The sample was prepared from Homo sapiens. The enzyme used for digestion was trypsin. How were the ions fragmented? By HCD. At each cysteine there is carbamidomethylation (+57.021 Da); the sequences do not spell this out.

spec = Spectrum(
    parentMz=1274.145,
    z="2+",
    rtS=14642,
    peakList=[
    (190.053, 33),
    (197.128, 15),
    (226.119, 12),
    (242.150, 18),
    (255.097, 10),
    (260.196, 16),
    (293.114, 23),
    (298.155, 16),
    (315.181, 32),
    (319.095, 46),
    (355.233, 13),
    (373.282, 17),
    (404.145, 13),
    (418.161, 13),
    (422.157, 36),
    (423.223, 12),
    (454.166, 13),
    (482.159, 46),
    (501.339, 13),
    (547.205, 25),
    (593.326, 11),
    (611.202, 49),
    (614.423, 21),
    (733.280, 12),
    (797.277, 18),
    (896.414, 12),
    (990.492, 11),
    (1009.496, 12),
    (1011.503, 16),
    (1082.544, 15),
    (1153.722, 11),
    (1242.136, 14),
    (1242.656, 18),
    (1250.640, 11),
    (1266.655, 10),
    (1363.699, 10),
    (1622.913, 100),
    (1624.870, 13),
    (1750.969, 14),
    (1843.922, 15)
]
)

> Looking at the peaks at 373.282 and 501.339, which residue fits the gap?
Measured gap 128.057 versus residue mass 128.059: a match to glutamine (Q).

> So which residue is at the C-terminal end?
Lysine, written K.

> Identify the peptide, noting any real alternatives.
[+42.0106]-M[+15.9949]EYEWKPDEQGLQQILQLLK - firm, 99%

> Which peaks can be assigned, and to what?
b1 190.05, int. LQ 242.15, b2-CH4SO 255.10, y2 260.20, int. EY 293.11, int. WK 315.18, b2 319.10, int. QIL 355.23, y3 373.28, int. EYE-H2O 404.15, b3-CH4SO 418.16, int. EYE 422.16, a3 454.17, b3 482.16, y4 501.34, b4-CH4SO 547.21, b4 611.20, y5 614.42, b5-CH4SO 733.28, b5 797.28, y10 1153.72, p-CH4SO(2+) 1242.14, y14 1622.91

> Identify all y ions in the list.
y2, y3, y4, y5, y10 and y14.

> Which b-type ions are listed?
b1, b2, b3, b4 and b5.

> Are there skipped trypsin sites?
Missed cleavages: none.